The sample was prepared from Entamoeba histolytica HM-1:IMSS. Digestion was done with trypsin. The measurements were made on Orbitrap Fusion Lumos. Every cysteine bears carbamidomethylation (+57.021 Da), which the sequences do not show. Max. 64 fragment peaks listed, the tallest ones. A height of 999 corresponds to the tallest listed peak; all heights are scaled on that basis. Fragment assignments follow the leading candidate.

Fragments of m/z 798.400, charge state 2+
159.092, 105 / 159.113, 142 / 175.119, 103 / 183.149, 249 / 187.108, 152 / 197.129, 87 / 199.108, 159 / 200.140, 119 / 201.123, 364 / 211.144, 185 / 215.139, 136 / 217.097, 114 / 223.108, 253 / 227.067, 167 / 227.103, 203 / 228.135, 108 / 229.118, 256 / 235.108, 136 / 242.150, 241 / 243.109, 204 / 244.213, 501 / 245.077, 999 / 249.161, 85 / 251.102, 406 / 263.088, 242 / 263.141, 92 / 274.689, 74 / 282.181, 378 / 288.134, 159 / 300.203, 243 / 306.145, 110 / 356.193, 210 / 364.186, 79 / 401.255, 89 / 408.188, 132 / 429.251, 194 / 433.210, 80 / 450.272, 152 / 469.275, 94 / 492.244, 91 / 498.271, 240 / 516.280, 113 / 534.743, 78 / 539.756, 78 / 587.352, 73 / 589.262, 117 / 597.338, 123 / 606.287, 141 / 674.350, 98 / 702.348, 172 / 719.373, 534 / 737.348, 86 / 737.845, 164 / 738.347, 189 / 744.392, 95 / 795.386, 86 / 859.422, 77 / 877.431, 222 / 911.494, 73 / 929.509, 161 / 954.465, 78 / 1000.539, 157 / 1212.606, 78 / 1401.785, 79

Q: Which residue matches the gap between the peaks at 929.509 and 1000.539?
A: Taking the difference yields 71.030, in agreement with alanine (A), residue mass 71.037.

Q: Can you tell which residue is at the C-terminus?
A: D (aspartate).

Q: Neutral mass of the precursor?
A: By the relation M = (m/z − 1.00728) × 2, M is 1594.785 Da.

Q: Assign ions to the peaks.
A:
mz,ion
245.077,y2-H2O
719.373,b6
251.102,b2
282.181,PLA internal
223.108,a2
263.088,y2
877.431,y8
356.193,IQN internal
429.251,PLAF internal
702.348,b6-NH3
929.509,b8
288.134,AFS-H2O internal
1000.539,b9
606.287,b5
589.262,b5-NH3
516.280,PLAFS internal
306.145,AFS internal
469.275,IQNI internal
492.244,b4
364.186,b3
859.422,y8-H2O
911.494,b8-H2O

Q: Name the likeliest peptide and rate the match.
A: SYIQNIPLAFSVED
P(correct): 0.99